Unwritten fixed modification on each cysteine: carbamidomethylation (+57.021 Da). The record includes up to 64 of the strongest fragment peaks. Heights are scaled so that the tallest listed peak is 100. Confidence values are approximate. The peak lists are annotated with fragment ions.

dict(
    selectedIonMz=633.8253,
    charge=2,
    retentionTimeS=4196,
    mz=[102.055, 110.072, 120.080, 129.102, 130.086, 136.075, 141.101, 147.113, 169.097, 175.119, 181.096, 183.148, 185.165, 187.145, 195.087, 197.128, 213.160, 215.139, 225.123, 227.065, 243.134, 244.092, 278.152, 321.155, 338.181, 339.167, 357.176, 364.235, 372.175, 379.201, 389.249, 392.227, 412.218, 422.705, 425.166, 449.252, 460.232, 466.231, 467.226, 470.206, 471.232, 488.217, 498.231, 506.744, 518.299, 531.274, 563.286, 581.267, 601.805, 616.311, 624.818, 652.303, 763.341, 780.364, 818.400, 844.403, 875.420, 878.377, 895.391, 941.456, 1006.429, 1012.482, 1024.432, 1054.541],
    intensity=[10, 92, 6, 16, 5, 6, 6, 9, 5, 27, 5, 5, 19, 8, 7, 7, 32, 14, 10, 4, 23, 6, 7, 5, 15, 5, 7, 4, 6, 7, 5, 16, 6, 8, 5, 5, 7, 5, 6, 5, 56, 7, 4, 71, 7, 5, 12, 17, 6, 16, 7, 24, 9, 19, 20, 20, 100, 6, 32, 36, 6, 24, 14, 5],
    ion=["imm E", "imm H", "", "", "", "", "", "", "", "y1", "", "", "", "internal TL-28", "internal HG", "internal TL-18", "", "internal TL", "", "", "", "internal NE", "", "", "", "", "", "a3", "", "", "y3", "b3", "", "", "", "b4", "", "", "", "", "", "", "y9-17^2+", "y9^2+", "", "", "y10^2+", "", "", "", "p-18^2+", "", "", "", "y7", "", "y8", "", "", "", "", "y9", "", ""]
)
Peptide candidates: {"(+27.99)-LIHGGNEETLR": "85%"}
Elemental formula: C53H87N17O19
Monoisotopic mass: 1265.6364 Da
Cleavages seen: 6 of 10
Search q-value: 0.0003
Protein match: Carnitine O-palmitoyltransferase 2, mitochondrial (Cpt2, P52825)
Position in protein: 306-316
Organism: Mus musculus
Precursor neutral mass: 1265.636 Da

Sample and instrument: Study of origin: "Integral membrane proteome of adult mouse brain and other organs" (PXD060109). Sampled organism(s): Mus musculus. Digest: trypsin.